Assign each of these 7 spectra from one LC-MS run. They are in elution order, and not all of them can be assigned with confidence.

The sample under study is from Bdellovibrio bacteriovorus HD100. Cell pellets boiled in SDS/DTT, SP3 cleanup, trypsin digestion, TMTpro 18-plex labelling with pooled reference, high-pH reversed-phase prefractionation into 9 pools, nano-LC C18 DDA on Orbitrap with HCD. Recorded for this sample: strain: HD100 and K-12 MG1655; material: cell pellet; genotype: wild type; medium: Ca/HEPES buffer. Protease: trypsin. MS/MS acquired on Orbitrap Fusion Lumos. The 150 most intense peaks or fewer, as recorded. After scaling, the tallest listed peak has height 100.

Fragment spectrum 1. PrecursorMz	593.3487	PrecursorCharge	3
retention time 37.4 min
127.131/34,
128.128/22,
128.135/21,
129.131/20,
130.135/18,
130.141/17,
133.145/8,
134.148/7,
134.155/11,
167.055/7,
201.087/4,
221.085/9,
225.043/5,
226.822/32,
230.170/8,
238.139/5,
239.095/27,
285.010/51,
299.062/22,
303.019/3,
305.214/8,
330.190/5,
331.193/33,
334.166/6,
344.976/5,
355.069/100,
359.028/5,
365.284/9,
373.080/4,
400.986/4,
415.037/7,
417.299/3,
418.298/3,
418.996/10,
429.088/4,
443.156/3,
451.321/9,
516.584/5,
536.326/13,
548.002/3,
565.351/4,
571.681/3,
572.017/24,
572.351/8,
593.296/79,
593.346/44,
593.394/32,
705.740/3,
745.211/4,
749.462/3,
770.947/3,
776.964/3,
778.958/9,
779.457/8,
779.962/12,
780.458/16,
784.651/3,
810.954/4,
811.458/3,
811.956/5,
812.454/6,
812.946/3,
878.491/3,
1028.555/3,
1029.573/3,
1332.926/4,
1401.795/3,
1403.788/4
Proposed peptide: none found

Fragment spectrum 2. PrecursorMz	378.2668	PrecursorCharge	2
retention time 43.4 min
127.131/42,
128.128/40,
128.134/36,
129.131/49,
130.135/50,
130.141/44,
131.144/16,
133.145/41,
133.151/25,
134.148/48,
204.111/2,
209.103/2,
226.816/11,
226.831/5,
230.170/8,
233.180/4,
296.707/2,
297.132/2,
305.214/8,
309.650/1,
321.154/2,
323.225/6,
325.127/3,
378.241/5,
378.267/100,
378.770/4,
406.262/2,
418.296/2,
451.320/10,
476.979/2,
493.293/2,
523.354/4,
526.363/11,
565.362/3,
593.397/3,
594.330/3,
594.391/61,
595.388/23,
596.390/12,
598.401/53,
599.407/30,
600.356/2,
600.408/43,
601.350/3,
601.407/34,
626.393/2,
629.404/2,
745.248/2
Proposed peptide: unknown

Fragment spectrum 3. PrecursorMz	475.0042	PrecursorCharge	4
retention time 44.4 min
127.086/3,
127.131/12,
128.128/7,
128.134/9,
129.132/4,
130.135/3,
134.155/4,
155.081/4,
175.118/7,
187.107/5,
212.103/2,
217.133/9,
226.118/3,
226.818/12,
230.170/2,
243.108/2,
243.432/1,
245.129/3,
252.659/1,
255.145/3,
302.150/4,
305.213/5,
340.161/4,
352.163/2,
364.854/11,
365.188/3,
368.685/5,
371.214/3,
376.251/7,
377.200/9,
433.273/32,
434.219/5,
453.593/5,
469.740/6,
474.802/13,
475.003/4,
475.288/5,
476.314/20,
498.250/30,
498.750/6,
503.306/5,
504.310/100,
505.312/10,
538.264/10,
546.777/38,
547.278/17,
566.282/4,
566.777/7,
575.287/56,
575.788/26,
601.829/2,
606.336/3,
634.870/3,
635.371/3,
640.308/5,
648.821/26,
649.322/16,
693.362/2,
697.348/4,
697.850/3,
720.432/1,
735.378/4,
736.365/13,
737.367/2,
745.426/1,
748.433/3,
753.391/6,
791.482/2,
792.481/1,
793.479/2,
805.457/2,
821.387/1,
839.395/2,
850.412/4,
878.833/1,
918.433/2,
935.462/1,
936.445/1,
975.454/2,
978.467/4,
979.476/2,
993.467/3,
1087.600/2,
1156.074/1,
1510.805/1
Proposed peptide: unidentified

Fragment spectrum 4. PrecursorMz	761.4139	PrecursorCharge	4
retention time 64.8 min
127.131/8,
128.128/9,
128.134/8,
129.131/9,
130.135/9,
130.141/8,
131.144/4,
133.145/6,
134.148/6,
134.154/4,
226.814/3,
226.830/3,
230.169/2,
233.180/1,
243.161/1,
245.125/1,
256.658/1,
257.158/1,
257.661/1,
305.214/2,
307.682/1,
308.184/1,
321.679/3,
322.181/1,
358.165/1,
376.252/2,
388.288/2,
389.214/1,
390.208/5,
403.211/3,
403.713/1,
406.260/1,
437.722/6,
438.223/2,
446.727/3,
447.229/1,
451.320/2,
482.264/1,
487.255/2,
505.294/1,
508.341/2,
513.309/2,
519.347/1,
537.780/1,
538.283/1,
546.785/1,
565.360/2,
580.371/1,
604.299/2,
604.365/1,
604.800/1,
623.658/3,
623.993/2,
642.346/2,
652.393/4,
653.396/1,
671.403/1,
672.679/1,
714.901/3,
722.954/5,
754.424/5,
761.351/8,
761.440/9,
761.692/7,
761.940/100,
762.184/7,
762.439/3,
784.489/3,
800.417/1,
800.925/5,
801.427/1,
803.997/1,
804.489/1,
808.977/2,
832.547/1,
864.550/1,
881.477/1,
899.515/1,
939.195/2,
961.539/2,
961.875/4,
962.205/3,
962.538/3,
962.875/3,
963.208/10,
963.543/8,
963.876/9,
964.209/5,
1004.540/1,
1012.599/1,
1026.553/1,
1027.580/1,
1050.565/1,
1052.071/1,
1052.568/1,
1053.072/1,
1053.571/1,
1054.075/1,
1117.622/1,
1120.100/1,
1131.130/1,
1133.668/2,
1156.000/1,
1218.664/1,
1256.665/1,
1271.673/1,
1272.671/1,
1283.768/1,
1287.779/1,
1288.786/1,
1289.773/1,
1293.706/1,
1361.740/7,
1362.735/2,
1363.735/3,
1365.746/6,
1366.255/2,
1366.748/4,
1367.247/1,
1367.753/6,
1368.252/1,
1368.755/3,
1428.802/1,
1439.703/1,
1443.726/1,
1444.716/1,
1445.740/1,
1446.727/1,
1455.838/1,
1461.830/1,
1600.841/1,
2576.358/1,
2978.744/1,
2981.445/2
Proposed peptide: [TMTpro]-AHEYSVTDGGDK[TMTpro]FYIVSNK[TMTpro]
Probability: 0.99
Identified fragments: {"127.131": "tag reporter", "128.128": "tag reporter", "128.134": "tag reporter", "129.131": "tag reporter", "130.135": "tag reporter", "130.141": "tag reporter", "131.144": "tag reporter", "133.145": "tag reporter", "134.148": "tag reporter", "134.154": "tag reporter", "257.158": "b2²⁺", "257.661": "b2²⁺ M+1", "305.214": "cleaved tag", "321.679": "b3²⁺", "322.181": "b3²⁺ M+1", "376.252": "b1", "403.211": "b4²⁺", "403.713": "b4²⁺ M+1", "437.722": "b5-H2O²⁺", "438.223": "b5-H2O²⁺ M+1", "446.727": "b5²⁺", "447.229": "b5²⁺ M+1", "451.320": "y1", "487.255": "b6-H2O²⁺", "513.309": "b2", "537.780": "b7-H2O²⁺", "538.283": "b7-H2O²⁺ M+1", "546.785": "b7²⁺", "565.360": "y2", "604.299": "b8²⁺", "604.800": "b8²⁺ M+1", "623.658": "b12³⁺", "623.993": "b12³⁺ M+1", "642.346": "b3", "652.393": "y3", "653.396": "y3 M+1", "672.679": "b13³⁺", "803.997": "y8²⁺", "864.550": "y5", "1256.665": "y17-H2O²⁺"}

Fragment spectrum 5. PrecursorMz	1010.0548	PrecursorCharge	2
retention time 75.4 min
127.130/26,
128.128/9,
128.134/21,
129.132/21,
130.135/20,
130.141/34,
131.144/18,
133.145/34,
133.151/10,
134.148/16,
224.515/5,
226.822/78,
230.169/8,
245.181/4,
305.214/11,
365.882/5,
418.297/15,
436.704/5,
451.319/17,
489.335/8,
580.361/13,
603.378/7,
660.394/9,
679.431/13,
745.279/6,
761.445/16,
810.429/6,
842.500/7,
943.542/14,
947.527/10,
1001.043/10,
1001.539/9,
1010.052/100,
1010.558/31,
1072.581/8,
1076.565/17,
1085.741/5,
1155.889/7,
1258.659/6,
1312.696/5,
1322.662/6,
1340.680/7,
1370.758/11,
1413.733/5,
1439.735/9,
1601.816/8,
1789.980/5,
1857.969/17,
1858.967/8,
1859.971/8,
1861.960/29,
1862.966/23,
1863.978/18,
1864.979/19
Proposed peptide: [TMTpro]-LANGTWETYVEK[TMTpro]
Probability: 0.99
Identified fragments: {"127.130": "tag reporter", "128.128": "tag reporter", "128.134": "tag reporter", "129.132": "tag reporter", "130.135": "tag reporter", "130.141": "tag reporter", "131.144": "tag reporter", "133.145": "tag reporter", "133.151": "tag reporter", "134.148": "tag reporter", "305.214": "cleaved tag", "418.297": "b1", "451.319": "y1", "489.335": "b2", "580.361": "y2", "603.378": "b3", "660.394": "b4", "679.431": "y3", "761.445": "b5", "842.500": "y4", "943.542": "y5", "947.527": "b6", "1001.043": "precursor-H2O²⁺", "1001.539": "precursor-H2O²⁺ M+1", "1010.052": "precursor²⁺", "1010.558": "precursor²⁺ M+1", "1072.581": "y6", "1076.565": "b7", "1258.659": "y7", "1322.662": "b9-H2O", "1340.680": "b9", "1439.735": "b10", "1601.816": "y11"}

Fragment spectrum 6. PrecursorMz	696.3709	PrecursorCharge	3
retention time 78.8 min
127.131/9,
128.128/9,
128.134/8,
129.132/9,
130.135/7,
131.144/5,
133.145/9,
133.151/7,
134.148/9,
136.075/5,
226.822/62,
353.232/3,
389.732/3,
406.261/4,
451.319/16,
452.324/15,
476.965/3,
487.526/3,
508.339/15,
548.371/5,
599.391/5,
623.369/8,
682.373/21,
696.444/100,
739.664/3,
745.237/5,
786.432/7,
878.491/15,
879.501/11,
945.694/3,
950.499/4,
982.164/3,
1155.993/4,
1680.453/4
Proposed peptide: [TMTpro]-TFEPVIM[Oxidation]YYDGK[TMTpro]
Probability: 0.99
Identified fragments: {"127.131": "tag reporter", "128.128": "tag reporter", "128.134": "tag reporter", "129.132": "tag reporter", "130.135": "tag reporter", "131.144": "tag reporter", "133.145": "tag reporter", "133.151": "tag reporter", "134.148": "tag reporter", "136.075": "imm. Y", "406.261": "b1", "451.319": "y1", "508.339": "y2", "623.369": "y3", "682.373": "b3", "786.432": "y4", "878.491": "b5", "879.501": "b5 M+1"}

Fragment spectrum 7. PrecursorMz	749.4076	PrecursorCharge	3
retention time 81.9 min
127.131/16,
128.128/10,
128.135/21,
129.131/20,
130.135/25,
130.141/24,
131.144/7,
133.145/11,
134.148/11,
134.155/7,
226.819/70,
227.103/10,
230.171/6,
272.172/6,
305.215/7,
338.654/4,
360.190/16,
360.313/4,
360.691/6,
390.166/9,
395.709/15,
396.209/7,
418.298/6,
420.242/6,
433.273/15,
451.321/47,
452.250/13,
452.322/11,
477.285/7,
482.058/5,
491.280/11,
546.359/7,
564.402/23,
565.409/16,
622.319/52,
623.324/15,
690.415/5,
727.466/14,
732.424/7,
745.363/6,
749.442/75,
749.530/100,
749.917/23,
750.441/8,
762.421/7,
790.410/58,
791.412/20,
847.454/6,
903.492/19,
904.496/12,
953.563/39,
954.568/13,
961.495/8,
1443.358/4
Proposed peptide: [TMTpro]-DAMPAIMSATPEYIK[TMTpro]
Probability: 0.99
Identified fragments: {"127.131": "tag reporter", "128.128": "tag reporter", "128.135": "tag reporter", "129.131": "tag reporter", "130.135": "tag reporter", "130.141": "tag reporter", "131.144": "tag reporter", "133.145": "tag reporter", "134.148": "tag reporter", "134.155": "tag reporter", "227.103": "internal PE", "305.215": "cleaved tag", "390.166": "internal PEY", "420.242": "b1", "451.321": "y1", "452.322": "y1 M+1", "477.285": "y5²⁺", "491.280": "b2", "564.402": "y2", "565.409": "y2 M+1", "622.319": "b3", "623.324": "b3 M+1", "727.466": "y3", "790.410": "b5", "791.412": "b5 M+1", "903.492": "b6", "904.496": "b6 M+1", "953.563": "y5", "954.568": "y5 M+1"}